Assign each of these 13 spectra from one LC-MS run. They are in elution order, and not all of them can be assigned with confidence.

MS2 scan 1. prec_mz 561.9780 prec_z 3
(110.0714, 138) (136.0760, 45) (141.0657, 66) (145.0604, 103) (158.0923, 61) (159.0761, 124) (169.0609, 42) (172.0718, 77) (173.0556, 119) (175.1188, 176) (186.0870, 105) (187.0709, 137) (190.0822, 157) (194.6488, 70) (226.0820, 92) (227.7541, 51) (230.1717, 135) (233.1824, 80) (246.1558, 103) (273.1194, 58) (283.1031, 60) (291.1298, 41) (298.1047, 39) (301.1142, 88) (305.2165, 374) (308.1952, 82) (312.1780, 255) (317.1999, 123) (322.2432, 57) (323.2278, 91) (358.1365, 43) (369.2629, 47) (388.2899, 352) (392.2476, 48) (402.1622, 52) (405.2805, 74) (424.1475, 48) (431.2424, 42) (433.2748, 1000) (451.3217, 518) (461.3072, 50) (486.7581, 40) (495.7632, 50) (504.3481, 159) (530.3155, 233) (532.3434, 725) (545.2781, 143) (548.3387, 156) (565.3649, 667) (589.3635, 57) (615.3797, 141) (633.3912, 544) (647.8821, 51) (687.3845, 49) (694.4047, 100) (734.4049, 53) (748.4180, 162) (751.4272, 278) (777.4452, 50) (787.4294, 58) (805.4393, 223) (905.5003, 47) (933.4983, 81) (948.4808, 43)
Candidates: {"[TMTpro]-QVTN[Deamidated]GQGENK[TMTpro]": "99%"}
Chemical formula: C58[13C]14H120N16[15N]4O25
Explained intensity: 66%
Neutral mass: 1682.912 Da
Fragment ions:
internal N[Deamidated]G-CO: 145.0604
internal GQ-CO: 158.0923
internal GE-CO: 159.0761
internal GE-H2O: 169.0609
internal N[Deamidated]G: 173.0556
internal GQ: 186.0870
internal GE: 187.0709
internal N[Deamidated]GQ: 301.1142
whole tag: 305.2165
internal N[Deamidated]GQG: 358.1365
internal TN[Deamidated]GQ: 402.1622
a1: 405.2805
y5-H2O++: 431.2424
b1: 433.2748
y1: 451.3217
a2: 504.3481
b2: 532.3434
y2-NH3: 548.3387
y2: 565.3649
b3-H2O: 615.3797
b3: 633.3912
y3: 694.4047
y4-NH3: 734.4049
b4: 748.4180
y4: 751.4272
a5: 777.4452
b5-H2O: 787.4294
b5: 805.4393
a6: 905.5003
b6: 933.4983

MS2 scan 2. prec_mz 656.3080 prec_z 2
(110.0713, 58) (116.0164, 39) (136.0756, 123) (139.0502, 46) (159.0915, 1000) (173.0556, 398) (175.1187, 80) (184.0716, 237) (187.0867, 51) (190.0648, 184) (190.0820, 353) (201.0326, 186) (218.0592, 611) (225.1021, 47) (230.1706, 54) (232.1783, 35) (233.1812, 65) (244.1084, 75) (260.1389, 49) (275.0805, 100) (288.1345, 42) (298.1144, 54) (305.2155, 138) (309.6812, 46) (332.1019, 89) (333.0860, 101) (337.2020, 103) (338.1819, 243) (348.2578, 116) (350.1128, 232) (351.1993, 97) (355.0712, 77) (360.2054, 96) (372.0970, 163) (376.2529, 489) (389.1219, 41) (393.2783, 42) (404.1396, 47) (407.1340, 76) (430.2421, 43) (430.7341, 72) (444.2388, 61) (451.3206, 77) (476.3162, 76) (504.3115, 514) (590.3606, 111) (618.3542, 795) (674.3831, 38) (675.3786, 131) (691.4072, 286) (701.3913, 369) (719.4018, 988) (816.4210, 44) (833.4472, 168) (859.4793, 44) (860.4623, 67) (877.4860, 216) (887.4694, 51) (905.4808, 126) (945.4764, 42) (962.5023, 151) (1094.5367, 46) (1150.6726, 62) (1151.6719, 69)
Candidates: {"[TMTpro]-AQNTWGC[Carbamidomethyl]GN": "99%"}
Chemical formula: C48[13C]7H83N15[15N]2O18S
Explained intensity: 73%
Neutral mass: 1310.601 Da
Fragment ions:
Imm-W: 159.0915
y2-NH3: 173.0556
internal GC[Carbamidomethyl]-CO: 190.0648
y2: 190.0820
internal GC[Carbamidomethyl]: 218.0592
internal WG: 244.1084
internal TW-CO: 260.1389
internal GC[Carbamidomethyl]G: 275.0805
internal TW: 288.1345
whole tag: 305.2155
y3-H2O: 332.1019
y3-NH3: 333.0860
a1: 348.2578
y3: 350.1128
b1: 376.2529
y4-H2O: 389.1219
internal WGC[Carbamidomethyl]: 404.1396
y4: 407.1340
a2: 476.3162
b2: 504.3115
a3: 590.3606
b3: 618.3542
a4: 691.4072
b4-H2O: 701.3913
b4: 719.4018
a5: 877.4860
b5-H2O: 887.4694
b5: 905.4808
b6-NH3: 945.4764
b6: 962.5023

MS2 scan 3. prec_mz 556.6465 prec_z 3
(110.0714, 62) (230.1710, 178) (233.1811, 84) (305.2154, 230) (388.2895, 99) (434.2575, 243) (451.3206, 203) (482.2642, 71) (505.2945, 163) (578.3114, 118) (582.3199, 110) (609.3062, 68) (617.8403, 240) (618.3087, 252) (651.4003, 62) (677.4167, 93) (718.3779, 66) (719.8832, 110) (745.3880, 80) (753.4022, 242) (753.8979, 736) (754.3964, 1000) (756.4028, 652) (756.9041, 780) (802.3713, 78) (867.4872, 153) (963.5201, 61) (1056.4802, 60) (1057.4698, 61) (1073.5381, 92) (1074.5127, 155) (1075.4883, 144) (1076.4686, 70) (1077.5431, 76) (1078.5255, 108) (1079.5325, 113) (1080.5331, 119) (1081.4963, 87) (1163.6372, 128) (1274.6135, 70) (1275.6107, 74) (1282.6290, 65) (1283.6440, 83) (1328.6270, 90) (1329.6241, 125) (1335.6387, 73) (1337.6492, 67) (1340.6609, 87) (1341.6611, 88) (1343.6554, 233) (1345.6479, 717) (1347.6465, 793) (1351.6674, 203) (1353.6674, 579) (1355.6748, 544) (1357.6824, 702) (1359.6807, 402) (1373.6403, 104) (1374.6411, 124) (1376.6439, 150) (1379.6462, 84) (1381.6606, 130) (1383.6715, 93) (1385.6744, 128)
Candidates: not identified
Neutral mass: 1666.918 Da

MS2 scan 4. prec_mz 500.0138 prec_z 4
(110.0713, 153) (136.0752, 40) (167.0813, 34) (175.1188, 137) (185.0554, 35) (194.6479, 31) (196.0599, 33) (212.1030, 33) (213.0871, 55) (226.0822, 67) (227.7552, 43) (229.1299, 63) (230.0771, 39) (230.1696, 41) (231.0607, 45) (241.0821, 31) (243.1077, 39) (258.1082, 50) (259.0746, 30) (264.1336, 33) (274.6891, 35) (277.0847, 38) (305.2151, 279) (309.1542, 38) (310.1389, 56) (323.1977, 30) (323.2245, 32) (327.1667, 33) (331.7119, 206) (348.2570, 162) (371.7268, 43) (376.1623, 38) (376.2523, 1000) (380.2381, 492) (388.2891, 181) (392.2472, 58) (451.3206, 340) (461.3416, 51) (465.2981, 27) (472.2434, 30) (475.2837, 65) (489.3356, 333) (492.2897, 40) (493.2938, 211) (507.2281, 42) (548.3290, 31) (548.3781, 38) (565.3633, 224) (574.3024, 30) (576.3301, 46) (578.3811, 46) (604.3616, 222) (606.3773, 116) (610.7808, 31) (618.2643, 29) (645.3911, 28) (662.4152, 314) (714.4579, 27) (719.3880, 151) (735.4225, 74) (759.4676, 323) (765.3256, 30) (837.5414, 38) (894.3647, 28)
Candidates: {"[TMTpro]-AIDDNQEM[Oxidation]PPNK[TMTpro] picked at isotope +1": "98%"}
Chemical formula: C72[13C]14H140N18[15N]4O29S
Explained intensity: 67%
Neutral mass: 1996.026 Da (M+1 peak)
Fragment ions:
internal PN: 212.1030
internal DN: 230.0771
internal DD: 231.0607
internal NQ: 243.1077
internal QE: 258.1082
internal EM[Oxidation]-H2O: 259.0746
internal EM[Oxidation]: 277.0847
whole tag: 305.2151
internal PPN: 309.1542
y3-NH3++: 323.1977
y3++: 331.7119
a1: 348.2570
y4-NH3++: 371.7268
b1: 376.2523
y4++: 380.2381
y1: 451.3206
a2: 461.3416
b2: 489.3356
y2: 565.3633
b3: 604.3616
y3-NH3: 645.3911
y3: 662.4152
b4: 719.3880
y4: 759.4676

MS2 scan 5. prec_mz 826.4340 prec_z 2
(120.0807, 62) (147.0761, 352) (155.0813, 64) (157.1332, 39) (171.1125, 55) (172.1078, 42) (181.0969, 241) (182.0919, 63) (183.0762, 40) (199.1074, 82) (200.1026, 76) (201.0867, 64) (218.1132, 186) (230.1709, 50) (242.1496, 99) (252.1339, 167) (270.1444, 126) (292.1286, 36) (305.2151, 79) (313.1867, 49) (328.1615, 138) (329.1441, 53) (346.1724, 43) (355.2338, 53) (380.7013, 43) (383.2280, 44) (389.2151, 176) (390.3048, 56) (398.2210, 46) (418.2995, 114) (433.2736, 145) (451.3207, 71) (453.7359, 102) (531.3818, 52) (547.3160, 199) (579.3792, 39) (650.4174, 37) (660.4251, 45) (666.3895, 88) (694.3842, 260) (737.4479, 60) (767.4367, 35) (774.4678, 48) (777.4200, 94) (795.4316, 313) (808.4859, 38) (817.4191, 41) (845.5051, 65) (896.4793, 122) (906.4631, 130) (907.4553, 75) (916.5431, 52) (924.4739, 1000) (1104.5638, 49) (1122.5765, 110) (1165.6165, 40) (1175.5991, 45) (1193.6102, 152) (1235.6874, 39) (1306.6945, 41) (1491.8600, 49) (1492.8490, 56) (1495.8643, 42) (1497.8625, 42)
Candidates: {"[TMTpro]-QNFTEPTAIQAQ": "99%"}
Chemical formula: C66[13C]7H115N17[15N]2O24
Explained intensity: 74%
Neutral mass: 1650.853 Da
Fragment ions:
Imm-F: 120.0807
y1: 147.0761
internal PT-CO: 171.1125
internal PT-H2O: 181.0969
internal PT: 199.1074
y2-H2O: 200.1026
y2-NH3: 201.0867
y2: 218.1132
internal IQ: 242.1496
internal PTA-H2O: 252.1339
internal PTA: 270.1444
whole tag: 305.2151
internal AIQ: 313.1867
y3-H2O: 328.1615
y3-NH3: 329.1441
y3: 346.1724
internal PTAI: 383.2280
b1: 433.2736
b2: 547.3160
a3: 666.3895
b3: 694.3842
a4: 767.4367
b4-H2O: 777.4200
b4: 795.4316
a5: 896.4793
b5-H2O: 906.4631
b5-NH3: 907.4553
b5: 924.4739
b7-H2O: 1104.5638
b7: 1122.5765
a8: 1165.6165
b8-H2O: 1175.5991
b8: 1193.6102
b9: 1306.6945

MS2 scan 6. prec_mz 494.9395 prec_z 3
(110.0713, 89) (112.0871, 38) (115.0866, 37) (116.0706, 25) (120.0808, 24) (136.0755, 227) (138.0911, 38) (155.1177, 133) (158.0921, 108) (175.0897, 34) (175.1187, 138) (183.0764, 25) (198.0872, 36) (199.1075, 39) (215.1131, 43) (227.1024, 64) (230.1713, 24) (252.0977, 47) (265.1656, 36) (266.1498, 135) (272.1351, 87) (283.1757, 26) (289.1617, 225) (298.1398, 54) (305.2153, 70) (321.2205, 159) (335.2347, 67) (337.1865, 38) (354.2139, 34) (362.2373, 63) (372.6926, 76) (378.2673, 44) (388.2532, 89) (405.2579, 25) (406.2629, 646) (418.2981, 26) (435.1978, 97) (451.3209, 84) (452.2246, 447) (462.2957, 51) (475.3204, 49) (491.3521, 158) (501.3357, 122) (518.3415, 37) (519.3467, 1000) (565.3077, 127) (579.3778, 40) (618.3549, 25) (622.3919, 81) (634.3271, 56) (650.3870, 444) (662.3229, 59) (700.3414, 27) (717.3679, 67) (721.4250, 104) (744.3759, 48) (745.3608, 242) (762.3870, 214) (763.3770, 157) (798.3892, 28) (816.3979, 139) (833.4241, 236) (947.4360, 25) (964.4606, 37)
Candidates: {"[TMTpro]-TLMAQS[Dehydrated]IYGGR": "90%"}
Chemical formula: C59[13C]7H108N16[15N]2O18S
Explained intensity: 73%
Neutral mass: 1481.797 Da
Fragment ions:
Imm-R-NH3: 112.0871
Imm-Y: 136.0755
y1-NH3: 158.0921
y1: 175.1187
internal QS[Dehydrated]: 198.0872
y2-NH3: 215.1131
y3-NH3: 272.1351
y3: 289.1617
whole tag: 305.2153
y7-H2O++: 372.6926
a1: 378.2673
b1: 406.2629
y4-NH3: 435.1978
y4: 452.2246
a2: 491.3521
b2-H2O: 501.3357
b2: 519.3467
y5: 565.3077
a3: 622.3919
y6: 634.3271
b3: 650.3870
b4: 721.4250
y7-H2O: 744.3759
y7-NH3: 745.3608
y7: 762.3870
y8-NH3: 816.3979
y8: 833.4241
y9-NH3: 947.4360
y9: 964.4606

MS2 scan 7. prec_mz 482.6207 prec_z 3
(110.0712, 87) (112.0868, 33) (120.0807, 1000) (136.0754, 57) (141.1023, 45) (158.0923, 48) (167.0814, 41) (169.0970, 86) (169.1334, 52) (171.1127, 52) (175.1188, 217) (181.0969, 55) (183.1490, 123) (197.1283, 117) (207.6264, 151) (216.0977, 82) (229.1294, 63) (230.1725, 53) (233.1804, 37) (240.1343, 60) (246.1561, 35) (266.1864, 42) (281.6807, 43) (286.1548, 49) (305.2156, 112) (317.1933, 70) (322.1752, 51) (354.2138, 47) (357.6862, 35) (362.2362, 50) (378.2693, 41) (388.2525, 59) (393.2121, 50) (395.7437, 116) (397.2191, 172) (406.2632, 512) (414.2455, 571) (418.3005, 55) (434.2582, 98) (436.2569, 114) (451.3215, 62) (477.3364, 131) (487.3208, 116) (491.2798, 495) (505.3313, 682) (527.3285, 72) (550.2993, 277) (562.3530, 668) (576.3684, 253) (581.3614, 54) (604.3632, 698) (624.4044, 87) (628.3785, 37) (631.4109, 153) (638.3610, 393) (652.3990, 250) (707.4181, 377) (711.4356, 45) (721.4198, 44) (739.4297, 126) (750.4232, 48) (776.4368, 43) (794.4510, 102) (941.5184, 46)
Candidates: {"[TMTpro]-TVFSPT[Dehydrated]LPAAR": "75%"}
Neutral mass: 1444.840 Da
Fragment ions:
Imm-R-NH3: 112.0868
Imm-F: 120.0807
internal PA-CO: 141.1023
y1-NH3: 158.0923
internal PA: 169.0970
internal T[Dehydrated]L-CO: 169.1334
y1: 175.1188
internal PT[Dehydrated]: 181.0969
internal T[Dehydrated]L: 197.1283
y4++: 207.6264
y2-NH3: 229.1294
internal PAA: 240.1343
y2: 246.1561
whole tag: 305.2156
y3: 317.1933
y7++: 354.2138
a1: 378.2693
y4-NH3: 397.2191
b1: 406.2632
y4: 414.2455
a2: 477.3364
b2-H2O: 487.3208
b2: 505.3313
y5: 527.3285
a3: 624.4044
b3: 652.3990
y7: 707.4181
a4: 711.4356
b4-H2O: 721.4198
b4: 739.4297
y8-H2O: 776.4368
y8: 794.4510
y9: 941.5184

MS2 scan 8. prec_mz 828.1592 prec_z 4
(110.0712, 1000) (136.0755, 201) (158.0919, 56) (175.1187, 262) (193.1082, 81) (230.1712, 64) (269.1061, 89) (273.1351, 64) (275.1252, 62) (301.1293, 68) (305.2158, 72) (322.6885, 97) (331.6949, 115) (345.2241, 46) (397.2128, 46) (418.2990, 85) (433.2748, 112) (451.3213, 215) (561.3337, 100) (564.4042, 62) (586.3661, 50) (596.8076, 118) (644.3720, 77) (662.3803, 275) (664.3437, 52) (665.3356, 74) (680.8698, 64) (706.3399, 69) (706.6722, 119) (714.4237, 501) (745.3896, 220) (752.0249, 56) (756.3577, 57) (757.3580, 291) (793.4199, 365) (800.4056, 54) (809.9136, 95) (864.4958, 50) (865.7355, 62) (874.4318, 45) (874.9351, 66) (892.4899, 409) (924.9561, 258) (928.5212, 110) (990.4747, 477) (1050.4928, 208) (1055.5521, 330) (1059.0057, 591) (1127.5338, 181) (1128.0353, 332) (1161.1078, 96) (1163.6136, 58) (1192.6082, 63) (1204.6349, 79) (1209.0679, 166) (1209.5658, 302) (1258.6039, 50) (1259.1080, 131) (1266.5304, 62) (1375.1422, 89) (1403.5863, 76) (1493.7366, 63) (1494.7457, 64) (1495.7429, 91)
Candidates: {"[TMTpro]-QQTMVYHHMTEEERFEVDQLQGLR picked at isotope +1": "99%"}
Chemical formula: C136[13C]7H223N39[15N]2O45S2
Explained intensity: 82%
Neutral mass: 3308.608 Da (M+1 peak)
Fragment ions:
Imm-H: 110.0712
Imm-Y: 136.0755
y1-NH3: 158.0919
y1: 175.1187
internal HM: 269.1061
internal YH-CO: 273.1351
internal HH: 275.1252
internal YH: 301.1293
whole tag: 305.2158
y3: 345.2241
b1: 433.2748
b2: 561.3337
y5: 586.3661
b7++: 596.8076
b3-H2O: 644.3720
b3: 662.3803
b8++: 665.3356
y11++: 680.8698
y17+++: 706.3399
y17+++ isotope: 706.6722
y6: 714.4237
y12++: 745.3896
y18+++: 752.0249
b4: 793.4199
y13++: 809.9136
a5: 864.4958
b18+++: 865.7355
y14++: 874.4318
y14++ isotope: 874.9351
b5: 892.4899
y15++: 924.9561
y8: 928.5212
y16++: 990.4747
y17-NH3++: 1050.4928
b6: 1055.5521
y17++: 1059.0057
y18++: 1127.5338
y18++ isotope: 1128.0353
b7: 1192.6082
y10: 1204.6349
y19++: 1209.0679
y19++ isotope: 1209.5658
y20++: 1258.6039
y20++ isotope: 1259.1080

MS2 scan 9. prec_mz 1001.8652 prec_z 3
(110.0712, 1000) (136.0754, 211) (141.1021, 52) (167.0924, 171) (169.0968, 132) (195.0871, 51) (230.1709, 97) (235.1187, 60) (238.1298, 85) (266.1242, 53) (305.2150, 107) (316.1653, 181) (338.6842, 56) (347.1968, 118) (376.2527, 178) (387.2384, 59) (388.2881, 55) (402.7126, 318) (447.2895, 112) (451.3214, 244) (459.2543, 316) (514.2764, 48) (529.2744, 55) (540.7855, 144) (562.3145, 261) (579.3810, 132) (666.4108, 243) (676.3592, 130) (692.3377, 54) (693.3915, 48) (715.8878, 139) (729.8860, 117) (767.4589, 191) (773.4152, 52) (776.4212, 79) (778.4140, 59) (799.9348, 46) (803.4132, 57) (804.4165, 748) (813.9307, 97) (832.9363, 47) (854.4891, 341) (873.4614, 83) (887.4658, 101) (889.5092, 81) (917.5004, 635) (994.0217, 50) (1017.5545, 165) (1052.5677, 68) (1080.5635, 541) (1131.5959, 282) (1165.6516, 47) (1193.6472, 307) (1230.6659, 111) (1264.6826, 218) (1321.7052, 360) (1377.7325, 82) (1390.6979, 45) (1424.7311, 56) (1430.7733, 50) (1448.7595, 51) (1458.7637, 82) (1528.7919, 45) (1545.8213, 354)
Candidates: {"[TMTpro]-AADNQIYIAGHPAFVNYSTSQK[TMTpro]": "99%"}
Chemical formula: C123[13C]14H209N31[15N]4O40
Explained intensity: 85%
Neutral mass: 3002.574 Da
Fragment ions:
Imm-H: 110.0712
Imm-Y: 136.0754
internal PA-CO: 141.1021
internal GH-CO: 167.0924
internal PA: 169.0968
internal GH: 195.0871
internal HP: 235.1187
internal AGH: 266.1242
whole tag: 305.2150
internal PAF: 316.1653
b1: 376.2527
b2: 447.2895
y1: 451.3214
internal PAFVN: 529.2744
b3: 562.3145
y2: 579.3810
y3: 666.4108
b4: 676.3592
internal PAFVNY: 692.3377
y10-H2O++: 715.8878
b11++: 729.8860
y4: 767.4589
y11++: 773.4152
a5: 776.4212
b12++: 778.4140
b5: 804.4165
b13++: 813.9307
y12-H2O++: 832.9363
y5: 854.4891
b14++: 887.4658
a6: 889.5092
b6: 917.5004
b16++: 994.0217
y6: 1017.5545
a7: 1052.5677
b7: 1080.5635
y7: 1131.5959
a8: 1165.6516
b8: 1193.6472
y8: 1230.6659
b9: 1264.6826
b10: 1321.7052
y9: 1377.7325
a11: 1430.7733
y10: 1448.7595
b11: 1458.7637
y11-NH3: 1528.7919
y11: 1545.8213

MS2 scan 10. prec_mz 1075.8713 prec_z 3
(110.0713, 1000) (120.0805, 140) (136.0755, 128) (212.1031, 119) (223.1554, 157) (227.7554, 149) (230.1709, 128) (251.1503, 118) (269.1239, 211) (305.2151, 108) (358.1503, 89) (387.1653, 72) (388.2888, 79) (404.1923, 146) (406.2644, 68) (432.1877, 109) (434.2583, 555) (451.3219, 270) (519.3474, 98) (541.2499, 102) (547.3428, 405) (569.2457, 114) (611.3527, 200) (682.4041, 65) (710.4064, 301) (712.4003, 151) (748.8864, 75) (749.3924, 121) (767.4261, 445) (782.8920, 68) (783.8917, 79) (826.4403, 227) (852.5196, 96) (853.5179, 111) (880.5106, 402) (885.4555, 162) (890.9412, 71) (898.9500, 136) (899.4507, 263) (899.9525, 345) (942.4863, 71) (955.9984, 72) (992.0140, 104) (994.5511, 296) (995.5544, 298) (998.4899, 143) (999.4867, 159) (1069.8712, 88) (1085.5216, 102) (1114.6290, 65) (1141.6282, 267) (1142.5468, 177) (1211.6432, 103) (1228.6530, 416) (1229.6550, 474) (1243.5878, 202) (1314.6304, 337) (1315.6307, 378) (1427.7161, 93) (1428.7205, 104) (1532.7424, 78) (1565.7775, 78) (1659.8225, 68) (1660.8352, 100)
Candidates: {"[TMTpro]-EIYGINFSPNGYHIATGSGDNTC[Carbamidomethyl]K[TMTpro] picked at isotope +2": "85%", "[TMTpro]-EIYGINFSPN[Deamidated]GYHIATGSGDNTC[Carbamidomethyl]K[TMTpro] picked at isotope +1": "15%"}
The 1 Da shift has two readings: isotope or deamidation.
Chemical formula: C129[13C]14H217N33[15N]4O45S
Explained intensity: 85%
Neutral mass: 3224.592 Da (M+2 peak)
Fragment ions (best match):
Imm-H: 110.0713
Imm-F: 120.0805
Imm-Y: 136.0755
internal PN: 212.1031
internal HI-CO: 223.1554
internal HI: 251.1503
internal PNG: 269.1239
whole tag: 305.2151
internal GYH: 358.1503
a1: 406.2644
internal PNGY: 432.1877
b1: 434.2583
y1: 451.3219
a2: 519.3474
b2: 547.3428
internal PNGYH: 569.2457
y2: 611.3527
a3: 682.4041
b3: 710.4064
y3: 712.4003
b4: 767.4261
y12++: 782.8920
y4: 826.4403
a5: 852.5196
a5 isotope: 853.5179
b5: 880.5106
b13++: 898.9500
b13++ isotope: 899.4507
b13++ 2nd isotope: 899.9525
b6: 994.5511
b6 isotope: 995.5544
y6: 998.4899
y6 isotope: 999.4867
y7: 1085.5216
b7: 1141.6282
y8: 1142.5468
b8: 1228.6530
b8 isotope: 1229.6550
y9: 1243.5878
y10: 1314.6304
y10 isotope: 1315.6307
y11: 1427.7161
y11 isotope: 1428.7205
b12: 1659.8225
b12 isotope: 1660.8352

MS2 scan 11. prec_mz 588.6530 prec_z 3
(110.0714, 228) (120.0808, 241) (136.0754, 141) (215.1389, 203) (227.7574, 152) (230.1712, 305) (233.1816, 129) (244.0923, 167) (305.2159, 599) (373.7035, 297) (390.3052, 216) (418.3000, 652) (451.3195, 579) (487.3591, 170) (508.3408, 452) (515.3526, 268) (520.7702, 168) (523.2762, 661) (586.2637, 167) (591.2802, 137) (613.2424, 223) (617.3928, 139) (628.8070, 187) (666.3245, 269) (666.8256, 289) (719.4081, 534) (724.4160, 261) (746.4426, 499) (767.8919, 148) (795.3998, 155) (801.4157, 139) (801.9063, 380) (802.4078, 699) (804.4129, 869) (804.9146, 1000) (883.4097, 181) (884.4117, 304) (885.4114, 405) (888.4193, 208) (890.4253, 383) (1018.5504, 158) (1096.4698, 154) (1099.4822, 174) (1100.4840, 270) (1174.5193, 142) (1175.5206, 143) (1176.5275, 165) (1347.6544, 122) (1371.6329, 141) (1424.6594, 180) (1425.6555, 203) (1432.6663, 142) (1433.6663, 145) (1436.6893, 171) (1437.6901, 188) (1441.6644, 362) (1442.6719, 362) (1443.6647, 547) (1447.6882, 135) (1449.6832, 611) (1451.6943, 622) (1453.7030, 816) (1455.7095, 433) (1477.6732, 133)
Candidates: {"[TMTpro]-IWDLADTDGK[TMTpro] with a sodium ion in place of a proton (+21.982 Da); the site is not settled": "90%"}
Neutral mass: 1762.937 Da
Fragment ions:
whole tag: 305.2159
y4++: 373.7035
a1: 390.3052
b1: 418.3000
y1: 451.3195
y2: 508.3408
y7++: 523.2762
b3: 719.4081
b6: 1018.5504

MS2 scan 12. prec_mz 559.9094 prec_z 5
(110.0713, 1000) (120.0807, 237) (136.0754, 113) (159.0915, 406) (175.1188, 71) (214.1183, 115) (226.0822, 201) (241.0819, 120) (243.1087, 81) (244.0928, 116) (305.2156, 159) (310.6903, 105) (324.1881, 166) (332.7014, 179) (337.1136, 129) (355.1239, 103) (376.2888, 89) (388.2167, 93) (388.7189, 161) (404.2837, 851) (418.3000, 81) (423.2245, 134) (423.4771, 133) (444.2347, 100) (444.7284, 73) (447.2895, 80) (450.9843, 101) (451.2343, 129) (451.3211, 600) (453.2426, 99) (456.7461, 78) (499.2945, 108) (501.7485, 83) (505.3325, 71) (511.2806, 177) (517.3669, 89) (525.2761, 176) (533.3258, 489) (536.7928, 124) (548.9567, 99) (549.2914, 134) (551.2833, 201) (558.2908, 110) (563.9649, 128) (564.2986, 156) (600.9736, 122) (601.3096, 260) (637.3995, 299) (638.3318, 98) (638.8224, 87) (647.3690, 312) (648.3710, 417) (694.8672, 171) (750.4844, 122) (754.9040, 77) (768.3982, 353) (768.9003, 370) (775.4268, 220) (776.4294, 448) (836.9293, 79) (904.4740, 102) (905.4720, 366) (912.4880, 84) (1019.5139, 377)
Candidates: {"[TMTpro]-GHLENGHPELFHQLMLWK[TMTpro] picked at isotope +1": "99%"}
Chemical formula: C117[13C]14H198N30[15N]4O31S
Explained intensity: 39%
Neutral mass: 2794.511 Da (M+1 peak)
Fragment ions:
Imm-H: 110.0713
Imm-F: 120.0807
Imm-W: 159.0915
whole tag: 305.2156
y2-NH3++: 310.6903
y1: 451.3211
b6++: 456.7461
b2: 499.2945
b7++: 525.2761
b12+++: 558.2908
b13+++: 600.9736
b13+++ isotope: 601.3096
y2: 637.3995
b9++: 638.3318
b10++: 694.8672
y3: 750.4844
b11++: 768.3982
b11++ isotope: 768.9003
b12++: 836.9293
b6: 912.4880

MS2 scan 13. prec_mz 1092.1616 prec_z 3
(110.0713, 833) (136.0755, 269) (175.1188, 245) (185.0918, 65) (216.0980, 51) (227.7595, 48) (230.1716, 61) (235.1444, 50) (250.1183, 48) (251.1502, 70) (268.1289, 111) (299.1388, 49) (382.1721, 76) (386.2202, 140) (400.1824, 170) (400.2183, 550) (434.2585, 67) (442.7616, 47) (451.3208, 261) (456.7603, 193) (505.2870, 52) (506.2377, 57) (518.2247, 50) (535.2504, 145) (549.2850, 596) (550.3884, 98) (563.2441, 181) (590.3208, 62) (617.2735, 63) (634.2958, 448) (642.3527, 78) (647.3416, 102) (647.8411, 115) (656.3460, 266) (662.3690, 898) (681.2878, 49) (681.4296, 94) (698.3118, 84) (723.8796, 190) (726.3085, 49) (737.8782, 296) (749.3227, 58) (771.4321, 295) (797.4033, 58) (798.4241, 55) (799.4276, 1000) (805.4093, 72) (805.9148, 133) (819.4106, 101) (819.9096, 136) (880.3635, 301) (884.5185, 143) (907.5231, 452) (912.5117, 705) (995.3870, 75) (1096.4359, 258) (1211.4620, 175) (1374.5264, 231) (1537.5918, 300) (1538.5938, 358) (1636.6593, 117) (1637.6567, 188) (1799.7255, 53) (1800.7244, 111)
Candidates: {"[TMTpro]-EDLHLPSTNYYVYYDTDMDQAMER picked at isotope +1": "99%"}
Chemical formula: C137[13C]7H210N32[15N]2O49S2
Explained intensity: 81%
Neutral mass: 3273.463 Da (M+1 peak)
Fragment ions:
Imm-H: 110.0713
Imm-Y: 136.0755
y1: 175.1188
internal PS: 185.0918
internal TN: 216.0980
internal LH: 251.1502
internal PSTN: 400.1824
b4++: 400.2183
b1: 434.2585
b5++: 456.7603
b6++: 505.2870
y4: 506.2377
b2: 549.2850
internal PSTNY: 563.2441
b8-H2O++: 590.3208
y5-NH3: 617.2735
y5: 634.2958
b9-H2O++: 647.3416
b9-NH3++: 647.8411
b9++: 656.3460
b3: 662.3690
internal PSTNYY: 726.3085
b10++: 737.8782
y6: 749.3227
a4: 771.4321
b4: 799.4276
b11++: 819.4106
b11++ isotope: 819.9096
y7: 880.3635
a5: 884.5185
b5: 912.5117
y8: 995.3870
y9: 1096.4359
y10: 1211.4620
y11: 1374.5264
y12: 1537.5918
y12 isotope: 1538.5938
y13: 1636.6593
y13 isotope: 1637.6567
y14: 1799.7255
y14 isotope: 1800.7244

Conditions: The origin of the sample is Homo sapiens. Cell lysis in 8 M urea/EPPS, reduction (TCEP), alkylation (iodoacetamide), chloroform-methanol precipitation, Lys-C/trypsin digestion, TMTpro/TMTproD labelling with bridge channel, pooling, Sep-Pak desalting; Orbitrap Exploris 480 / Eclipse LC-MS/MS. Conditions of this sample: material: cells. Proteins were digested with trypsin. Method used for fragmentation: HCD.